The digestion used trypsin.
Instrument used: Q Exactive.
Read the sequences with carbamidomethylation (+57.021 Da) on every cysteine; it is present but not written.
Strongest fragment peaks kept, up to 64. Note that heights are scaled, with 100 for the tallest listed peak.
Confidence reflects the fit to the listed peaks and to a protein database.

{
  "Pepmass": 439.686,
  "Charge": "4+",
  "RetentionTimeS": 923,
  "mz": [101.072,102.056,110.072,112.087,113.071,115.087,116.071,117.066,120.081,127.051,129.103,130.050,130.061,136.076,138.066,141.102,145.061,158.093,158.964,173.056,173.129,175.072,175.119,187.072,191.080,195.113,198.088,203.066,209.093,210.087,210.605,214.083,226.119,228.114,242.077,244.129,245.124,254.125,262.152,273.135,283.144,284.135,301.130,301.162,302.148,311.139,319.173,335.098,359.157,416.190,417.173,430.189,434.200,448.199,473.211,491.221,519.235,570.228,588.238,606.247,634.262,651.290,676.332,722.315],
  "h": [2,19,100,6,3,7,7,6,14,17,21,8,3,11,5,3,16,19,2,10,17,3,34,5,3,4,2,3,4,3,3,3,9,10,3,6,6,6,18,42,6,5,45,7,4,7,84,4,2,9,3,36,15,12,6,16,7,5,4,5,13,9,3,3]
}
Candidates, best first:
1. HYFADKDSGEDGDGSR [very strong, 99%]
Modifications: none
Chemical formula: C72H102N22O30
Theoretical neutral mass: 1754.7132 Da
Intensity explained: 80%
Backbone bonds with an ion: 10 of 15
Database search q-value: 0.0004
Neutral mass: 1754.715 Da
Interpreted peaks:
  102.056 immonium E
  110.072 immonium H
  112.087 immonium R-NH3
  117.066 internal-SG-CO
  120.081 immonium F
  127.051 internal-SG-H2O
  136.076 immonium Y
  145.061 internal-SG
  158.093 y1-NH3
  173.056 internal-DG
  175.072 internal-DS-CO
  175.119 y1
  187.072 internal-AD
  203.066 internal-DS
  209.093 y4-NH3++
  244.129 internal-DK
  245.124 y2-NH3
  262.152 y2
  273.135 a2
  283.144 internal-YF-CO
  301.130 b2
  301.162 y3-H2O
  302.148 y3-NH3
  311.139 internal-YF
  319.173 y3
  359.157 internal-DKD
  416.190 y4-H2O
  417.173 y4-NH3
  430.189 b3-H2O
  434.200 y4
  448.199 b3
  473.211 y5-H2O
  491.221 y5
  519.235 b4
  588.238 y6-H2O
  606.247 y6
  634.262 b5